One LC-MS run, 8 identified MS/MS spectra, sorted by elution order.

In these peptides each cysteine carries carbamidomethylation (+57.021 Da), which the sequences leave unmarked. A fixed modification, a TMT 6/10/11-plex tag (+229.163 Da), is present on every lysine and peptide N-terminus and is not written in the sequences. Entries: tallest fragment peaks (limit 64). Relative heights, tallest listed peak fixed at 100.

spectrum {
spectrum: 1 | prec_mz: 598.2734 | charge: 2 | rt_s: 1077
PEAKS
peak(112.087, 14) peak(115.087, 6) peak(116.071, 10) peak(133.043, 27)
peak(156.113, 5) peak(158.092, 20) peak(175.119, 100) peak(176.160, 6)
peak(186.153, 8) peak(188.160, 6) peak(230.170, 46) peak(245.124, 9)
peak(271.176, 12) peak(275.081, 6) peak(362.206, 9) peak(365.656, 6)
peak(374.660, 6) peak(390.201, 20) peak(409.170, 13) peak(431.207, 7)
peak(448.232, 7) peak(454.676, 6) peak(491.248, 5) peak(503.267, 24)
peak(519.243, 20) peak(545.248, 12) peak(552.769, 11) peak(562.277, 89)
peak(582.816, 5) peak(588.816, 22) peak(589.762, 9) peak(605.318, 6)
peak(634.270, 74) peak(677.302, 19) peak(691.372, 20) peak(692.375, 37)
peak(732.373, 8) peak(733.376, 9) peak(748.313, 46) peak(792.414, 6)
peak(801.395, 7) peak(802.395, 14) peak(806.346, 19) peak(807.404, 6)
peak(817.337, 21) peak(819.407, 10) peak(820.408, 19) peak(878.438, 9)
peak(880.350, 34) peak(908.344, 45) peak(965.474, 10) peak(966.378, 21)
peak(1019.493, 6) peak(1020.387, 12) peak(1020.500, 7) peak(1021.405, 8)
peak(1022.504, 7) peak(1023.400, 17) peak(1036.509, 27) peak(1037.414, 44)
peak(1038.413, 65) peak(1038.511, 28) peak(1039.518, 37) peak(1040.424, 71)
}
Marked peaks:
- 112.087: imm(R-17)
- 133.043: imm(C(cam))
- 158.092: y1-17
- 175.119: y1
- 230.170: intact tag
- 271.176: y2-17
- 362.206: a1
- 390.201: b1
- 431.207: y3-17
- 448.232: y3
- 491.248: a2
- 519.243: b2
- 545.248: y4-17
- 562.277: y4
- 589.762: p-17(2+)
- 634.270: b3
- 677.302: y5
- 748.313: b4
- 806.346: y6
- 880.350: a5
- 908.344: b5
Likeliest peptide: CEDNCIR
Match confidence: 0.99
PTMs: only the fixed ones
Neutral mass: 1194.532 Da
Further peaks fit a co-eluting peptide: SADTQSISR (2+, m/z 597.32): b3 503.267, y6 691.372, b5 732.373, b6 819.407

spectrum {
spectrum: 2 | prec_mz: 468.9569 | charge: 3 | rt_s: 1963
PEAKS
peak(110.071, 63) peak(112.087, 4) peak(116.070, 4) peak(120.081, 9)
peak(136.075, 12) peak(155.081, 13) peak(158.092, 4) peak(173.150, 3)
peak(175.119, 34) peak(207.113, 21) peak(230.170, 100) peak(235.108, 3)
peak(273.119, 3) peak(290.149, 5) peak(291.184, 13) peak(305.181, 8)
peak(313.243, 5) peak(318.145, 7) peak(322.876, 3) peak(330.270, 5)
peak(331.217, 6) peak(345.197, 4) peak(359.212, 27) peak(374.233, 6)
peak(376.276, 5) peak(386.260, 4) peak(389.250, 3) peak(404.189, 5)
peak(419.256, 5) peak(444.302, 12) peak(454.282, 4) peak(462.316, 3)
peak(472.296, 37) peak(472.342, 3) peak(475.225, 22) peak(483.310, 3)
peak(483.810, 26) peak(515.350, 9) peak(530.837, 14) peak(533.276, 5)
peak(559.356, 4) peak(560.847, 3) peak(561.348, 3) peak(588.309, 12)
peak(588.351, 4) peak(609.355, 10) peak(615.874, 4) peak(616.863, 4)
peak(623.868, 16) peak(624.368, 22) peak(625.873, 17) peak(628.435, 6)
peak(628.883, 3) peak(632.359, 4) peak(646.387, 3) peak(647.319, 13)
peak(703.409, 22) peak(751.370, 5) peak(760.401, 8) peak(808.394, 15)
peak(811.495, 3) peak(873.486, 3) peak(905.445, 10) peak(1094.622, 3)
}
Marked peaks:
- 112.087: imm(R-17)
- 158.092: y1-17
- 175.119: y1
- 230.170: intact tag
- 345.197: b1
- 515.350: y2-17
- 530.837: y7(2+)
- 533.276: b3
- 615.874: b7(2+)
- 628.435: y3-17
- 647.319: b4
- 760.401: b5
- 873.486: b6
Likeliest peptide: DTSNLLKR
Match confidence: 0.90
PTMs: only the fixed ones
Neutral mass: 1403.849 Da
Further peaks fit a co-eluting peptide: EIHKPGYLANDR (4+, m/z 468.52): y3 404.189, b2 472.296, y4 475.225, y5 588.309, b3 609.355, y6 751.370, y7 808.394, y8 905.445

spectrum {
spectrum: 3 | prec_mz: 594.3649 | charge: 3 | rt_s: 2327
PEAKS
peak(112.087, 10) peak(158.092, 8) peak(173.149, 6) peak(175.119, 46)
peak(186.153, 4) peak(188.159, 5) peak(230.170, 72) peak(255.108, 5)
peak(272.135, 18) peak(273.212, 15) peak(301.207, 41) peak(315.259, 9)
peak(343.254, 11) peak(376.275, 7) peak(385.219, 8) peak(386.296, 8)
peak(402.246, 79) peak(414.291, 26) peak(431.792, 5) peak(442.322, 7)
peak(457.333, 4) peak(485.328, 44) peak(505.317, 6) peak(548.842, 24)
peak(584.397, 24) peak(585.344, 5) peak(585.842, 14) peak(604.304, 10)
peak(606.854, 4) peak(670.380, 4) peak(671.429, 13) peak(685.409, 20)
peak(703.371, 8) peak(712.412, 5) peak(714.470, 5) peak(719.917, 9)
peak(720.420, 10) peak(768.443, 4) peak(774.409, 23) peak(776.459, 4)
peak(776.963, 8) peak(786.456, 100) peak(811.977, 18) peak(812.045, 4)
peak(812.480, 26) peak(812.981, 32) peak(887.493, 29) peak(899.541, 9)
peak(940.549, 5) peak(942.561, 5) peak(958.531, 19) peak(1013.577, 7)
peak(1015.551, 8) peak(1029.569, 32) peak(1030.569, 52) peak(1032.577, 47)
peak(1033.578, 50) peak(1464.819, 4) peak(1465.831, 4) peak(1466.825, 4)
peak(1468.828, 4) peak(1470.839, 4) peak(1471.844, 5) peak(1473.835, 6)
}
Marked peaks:
- 230.170: intact tag
- 315.259: a1
- 343.254: b1
- 376.275: y1
- 431.792: y3(2+)
- 442.322: b2
- 505.317: y2
- 548.842: y5(2+)
- 670.380: y7(2+)
- 685.409: b4
- 719.917: y8(2+)
- 720.420: y8(2+) 13C
Likeliest peptide: IVQDAYKEK
Match confidence: 0.90
PTMs: only the fixed ones
Neutral mass: 1780.073 Da
Further peaks fit a co-eluting peptide: ALAVSDLNR (2+, m/z 594.35): y1 175.119, y3 402.246, b2 414.291, b3 485.328, b4 584.397, y5 604.304, b5 671.429, y6 703.371, y7 774.409, b6 786.456, y8 887.493, b7 899.541, b8 1013.577

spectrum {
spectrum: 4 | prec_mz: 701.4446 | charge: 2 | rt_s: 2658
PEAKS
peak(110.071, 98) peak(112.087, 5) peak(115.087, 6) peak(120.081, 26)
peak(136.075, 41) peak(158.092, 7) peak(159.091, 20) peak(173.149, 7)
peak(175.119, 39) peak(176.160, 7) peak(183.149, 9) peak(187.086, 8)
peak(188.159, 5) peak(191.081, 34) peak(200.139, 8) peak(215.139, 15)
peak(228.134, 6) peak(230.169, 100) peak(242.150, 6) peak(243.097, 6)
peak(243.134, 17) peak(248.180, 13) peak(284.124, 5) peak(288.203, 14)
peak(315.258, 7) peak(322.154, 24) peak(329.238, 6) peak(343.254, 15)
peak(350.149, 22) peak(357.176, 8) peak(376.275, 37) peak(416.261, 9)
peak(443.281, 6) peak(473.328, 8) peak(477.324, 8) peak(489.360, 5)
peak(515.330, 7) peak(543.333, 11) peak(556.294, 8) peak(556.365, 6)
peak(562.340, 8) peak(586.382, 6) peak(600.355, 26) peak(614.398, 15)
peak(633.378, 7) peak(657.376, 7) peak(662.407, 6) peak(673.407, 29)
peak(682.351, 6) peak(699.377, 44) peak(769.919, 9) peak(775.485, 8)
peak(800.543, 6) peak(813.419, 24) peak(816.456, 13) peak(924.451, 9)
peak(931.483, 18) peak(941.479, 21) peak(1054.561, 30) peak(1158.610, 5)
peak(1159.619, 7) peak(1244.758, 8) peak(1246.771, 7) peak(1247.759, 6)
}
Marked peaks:
- 230.169: intact tag
- 376.275: y1
- 443.281: b3
- 477.324: y2
- 556.365: b4
- 775.485: y5
Likeliest peptide: GGVLAGQLTK
Match confidence: 0.90
PTMs: only the fixed ones
Neutral mass: 1400.875 Da

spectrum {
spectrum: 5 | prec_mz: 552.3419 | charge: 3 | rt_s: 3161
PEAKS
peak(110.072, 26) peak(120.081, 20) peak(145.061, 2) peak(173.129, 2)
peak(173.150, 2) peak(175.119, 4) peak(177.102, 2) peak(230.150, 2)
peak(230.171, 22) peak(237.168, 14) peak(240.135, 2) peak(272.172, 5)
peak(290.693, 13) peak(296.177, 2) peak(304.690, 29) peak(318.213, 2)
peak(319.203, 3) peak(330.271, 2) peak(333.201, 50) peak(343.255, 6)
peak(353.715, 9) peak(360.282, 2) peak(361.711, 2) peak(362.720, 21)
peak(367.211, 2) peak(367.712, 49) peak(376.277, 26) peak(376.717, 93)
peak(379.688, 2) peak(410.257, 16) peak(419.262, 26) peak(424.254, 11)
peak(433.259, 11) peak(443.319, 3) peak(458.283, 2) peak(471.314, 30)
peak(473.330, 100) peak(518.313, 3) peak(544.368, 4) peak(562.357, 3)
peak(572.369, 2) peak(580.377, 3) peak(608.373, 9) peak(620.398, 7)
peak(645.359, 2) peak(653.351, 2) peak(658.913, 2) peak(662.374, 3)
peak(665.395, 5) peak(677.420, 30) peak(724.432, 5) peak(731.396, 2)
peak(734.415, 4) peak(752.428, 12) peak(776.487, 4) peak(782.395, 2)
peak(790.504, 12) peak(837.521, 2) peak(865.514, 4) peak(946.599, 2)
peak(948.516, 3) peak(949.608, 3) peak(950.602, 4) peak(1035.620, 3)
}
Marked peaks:
- 110.072: imm(H)
- 120.081: imm(F)
- 145.061: internal-GS
- 230.171: intact tag
- 237.168: y2(2+)
- 296.177: b3-17(2+)
- 304.690: b3(2+)
- 333.201: b4(2+)
- 343.255: b1
- 367.712: b5-18(2+)
- 376.277: y1
- 376.717: b5(2+)
- 424.254: b6-18(2+)
- 433.259: b6(2+)
- 443.319: a2
- 471.314: b2
- 473.330: y2
- 518.313: b8(2+)
- 580.377: a3
- 608.373: b3
- 620.398: y3
- 665.395: b4
- 677.420: y4
- 724.432: a5
- 734.415: b5-18
- 752.428: b5
- 790.504: y5
- 837.521: a6
- 865.514: b6
- 1035.620: b8
Likeliest peptide: LQHGSILGFPK
Match confidence: 0.99
PTMs: only the fixed ones
Neutral mass: 1654.004 Da

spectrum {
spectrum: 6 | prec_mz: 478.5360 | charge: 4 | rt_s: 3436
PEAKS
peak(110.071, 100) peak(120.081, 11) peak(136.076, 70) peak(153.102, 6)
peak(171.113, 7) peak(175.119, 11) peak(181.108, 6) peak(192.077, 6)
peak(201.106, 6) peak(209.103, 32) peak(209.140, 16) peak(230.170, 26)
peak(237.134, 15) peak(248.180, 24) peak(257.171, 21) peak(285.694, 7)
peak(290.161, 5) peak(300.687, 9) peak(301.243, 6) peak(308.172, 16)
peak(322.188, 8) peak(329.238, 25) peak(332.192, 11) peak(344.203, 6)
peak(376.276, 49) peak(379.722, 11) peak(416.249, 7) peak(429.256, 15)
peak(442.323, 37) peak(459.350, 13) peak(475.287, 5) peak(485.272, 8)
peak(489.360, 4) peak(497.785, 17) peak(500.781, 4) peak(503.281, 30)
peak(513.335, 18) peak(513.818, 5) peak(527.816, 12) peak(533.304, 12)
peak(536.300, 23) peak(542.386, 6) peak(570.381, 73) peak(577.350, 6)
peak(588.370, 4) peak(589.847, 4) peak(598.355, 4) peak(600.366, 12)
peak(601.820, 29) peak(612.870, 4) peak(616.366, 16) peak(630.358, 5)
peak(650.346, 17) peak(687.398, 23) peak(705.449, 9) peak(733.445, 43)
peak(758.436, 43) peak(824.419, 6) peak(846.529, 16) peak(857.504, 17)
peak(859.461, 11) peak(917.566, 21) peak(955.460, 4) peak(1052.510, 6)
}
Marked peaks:
- 110.071: imm(H)
- 136.076: imm(Y)
- 171.113: internal-VA
- 181.108: internal-AH-28
- 209.103: internal-AH
- 209.140: internal-HV-28
- 230.170: intact tag
- 237.134: internal-HV
- 257.171: y2(2+)
- 300.687: y3(2+)
- 301.243: a1
- 308.172: internal-AHV
- 322.188: internal-LAH
- 329.238: b1
- 332.192: y7(3+)
- 344.203: y4(2+)
- 376.276: y1
- 379.722: y5(2+)
- 429.256: y6(2+)
- 442.323: b2
- 497.785: y7(2+)
- 513.335: y2
- 527.816: b7(2+)
- 533.304: y8(2+)
- 542.386: a3
- 570.381: b3
- 577.350: b8(2+)
- 589.847: y9(2+)
- 600.366: y3
- 612.870: b9(2+)
- 687.398: y4
- 705.449: a4
- 733.445: b4
- 758.436: y5
- 846.529: b5
- 857.504: y6
- 917.566: b6
Likeliest peptide: VIQYLAHVASSHK
Match confidence: 0.99
PTMs: only the fixed ones
Neutral mass: 1910.115 Da

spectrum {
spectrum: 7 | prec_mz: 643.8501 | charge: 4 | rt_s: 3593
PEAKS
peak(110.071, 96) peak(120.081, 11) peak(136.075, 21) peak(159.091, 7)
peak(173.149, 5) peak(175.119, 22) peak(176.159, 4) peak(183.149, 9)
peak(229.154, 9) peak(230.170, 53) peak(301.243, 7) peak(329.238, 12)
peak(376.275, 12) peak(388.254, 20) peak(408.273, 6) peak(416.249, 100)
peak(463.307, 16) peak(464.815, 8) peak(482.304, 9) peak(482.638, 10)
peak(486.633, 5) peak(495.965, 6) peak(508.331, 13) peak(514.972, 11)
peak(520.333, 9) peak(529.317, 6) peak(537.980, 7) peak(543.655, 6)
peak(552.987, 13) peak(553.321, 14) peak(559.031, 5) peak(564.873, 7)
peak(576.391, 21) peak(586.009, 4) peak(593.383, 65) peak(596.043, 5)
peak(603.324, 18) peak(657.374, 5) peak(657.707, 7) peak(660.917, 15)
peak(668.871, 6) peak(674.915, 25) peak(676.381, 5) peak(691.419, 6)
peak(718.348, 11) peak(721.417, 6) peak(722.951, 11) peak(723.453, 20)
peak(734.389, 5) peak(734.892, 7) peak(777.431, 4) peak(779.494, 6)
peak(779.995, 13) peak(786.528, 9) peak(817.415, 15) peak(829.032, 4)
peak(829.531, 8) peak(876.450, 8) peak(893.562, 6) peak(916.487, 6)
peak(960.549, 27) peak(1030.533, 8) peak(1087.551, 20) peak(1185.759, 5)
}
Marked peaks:
- 120.081: imm(F)
- 230.170: intact tag
- 301.243: a1
- 329.238: b1
- 376.275: y1
- 463.307: y2
- 529.317: b3
- 668.871: y7(2+)
- 676.381: b4
- 734.389: y8(2+)
- 734.892: y8(2+) 13C
- 777.431: b5
Likeliest peptide: VAEFTTNLMEEEEKSK
Match confidence: 0.90
PTMs: only the fixed ones
Neutral mass: 2571.371 Da

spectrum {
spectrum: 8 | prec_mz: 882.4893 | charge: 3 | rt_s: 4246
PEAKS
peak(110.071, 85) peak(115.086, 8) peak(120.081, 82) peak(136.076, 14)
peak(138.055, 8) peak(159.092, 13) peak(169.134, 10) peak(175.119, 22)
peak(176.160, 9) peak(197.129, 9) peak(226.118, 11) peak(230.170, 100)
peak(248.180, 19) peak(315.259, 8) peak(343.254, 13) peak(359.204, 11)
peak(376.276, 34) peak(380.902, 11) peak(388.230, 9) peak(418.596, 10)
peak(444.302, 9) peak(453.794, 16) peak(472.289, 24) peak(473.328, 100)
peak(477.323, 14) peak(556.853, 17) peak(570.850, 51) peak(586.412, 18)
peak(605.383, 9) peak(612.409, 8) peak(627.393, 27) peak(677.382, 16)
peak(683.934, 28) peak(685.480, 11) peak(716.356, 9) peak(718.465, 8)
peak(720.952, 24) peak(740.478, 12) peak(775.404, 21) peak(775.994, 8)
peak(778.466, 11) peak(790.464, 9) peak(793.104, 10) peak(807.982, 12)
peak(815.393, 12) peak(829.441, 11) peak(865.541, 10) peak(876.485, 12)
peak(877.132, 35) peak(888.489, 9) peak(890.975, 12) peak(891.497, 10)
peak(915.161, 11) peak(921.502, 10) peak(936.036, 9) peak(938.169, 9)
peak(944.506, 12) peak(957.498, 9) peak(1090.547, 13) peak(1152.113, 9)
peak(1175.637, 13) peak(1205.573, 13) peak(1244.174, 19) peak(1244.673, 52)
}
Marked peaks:
- 120.081: imm(F)
- 230.170: intact tag
- 315.259: a1
- 343.254: b1
- 376.276: y1
- 444.302: b2
- 477.323: y2
- 605.383: y3
- 718.465: y4
- 720.952: y8(2+)
- 775.404: b5
- 778.466: y9(2+)
- 865.541: y5
- 876.485: p-18(3+)
- 888.489: b6
- 890.975: b12(2+)
- 936.036: y12(2+)
- 1090.547: b8
- 1152.113: y16(2+)
- 1205.573: b9
Likeliest peptide: LTSEDLSDDAFKFLQTK
Match confidence: 0.99
PTMs: only the fixed ones
Neutral mass: 2644.446 Da

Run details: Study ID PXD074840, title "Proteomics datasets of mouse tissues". Sample from Mus musculus. Tissue lysis in RIPA, acetone precipitation, trypsin digestion, TMT11plex labelling, ZIC-HILIC glycopeptide enrichment; Vanquish Neo nanoLC, Orbitrap Exploris 240, DDA stepped HCD. Sample details: strain: C57BL/6N; sex: male and female mixed in TMT set. The protein sample was treated with trypsin for digestion. Fragmentation was carried out by HCD, with Orbitrap Exploris 240 as the instrument.